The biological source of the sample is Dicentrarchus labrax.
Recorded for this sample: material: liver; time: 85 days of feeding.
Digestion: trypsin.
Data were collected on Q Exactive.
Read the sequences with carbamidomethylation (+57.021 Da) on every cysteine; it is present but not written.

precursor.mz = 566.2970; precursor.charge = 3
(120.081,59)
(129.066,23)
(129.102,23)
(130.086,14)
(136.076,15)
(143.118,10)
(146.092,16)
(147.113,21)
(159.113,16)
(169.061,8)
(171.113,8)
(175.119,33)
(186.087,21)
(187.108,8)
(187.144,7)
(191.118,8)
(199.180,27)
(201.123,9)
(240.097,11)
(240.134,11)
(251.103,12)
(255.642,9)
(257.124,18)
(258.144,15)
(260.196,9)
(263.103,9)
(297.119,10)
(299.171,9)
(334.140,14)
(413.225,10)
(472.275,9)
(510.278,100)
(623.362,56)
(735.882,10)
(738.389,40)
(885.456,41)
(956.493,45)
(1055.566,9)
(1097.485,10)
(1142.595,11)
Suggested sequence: AGQQGLSVAFDLPTHR
Posterior probability: 99%
Close rivals: -
Modified residues: none | Elemental formula: C74H117N23O23 | Monoisotopic mass: 1695.8693 Da | Share of listed intensity explained: 75% | Cleavages seen: 11 of 15 | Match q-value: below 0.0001 | Residues whose order the peaks leave open: A1-G2, Q4-L6, T14-H15
What each peak is:
120.081 immonium F
129.066 b2
143.118 internal-GL-CO
159.113 internal-SV-CO
171.113 internal-GL
175.119 y1
186.087 internal-GQ
187.108 internal-SV
201.123 internal-LS
240.097 b3-NH3
240.134 internal-GLS-H2O
255.642 y4(2+)
257.124 b3
258.144 internal-GLS
263.103 internal-FD
299.171 internal-QGL
334.140 internal-AFD
413.225 y3
510.278 y4
623.362 y5
738.389 y6
885.456 y7
956.493 y8
1055.566 y9
1142.595 y10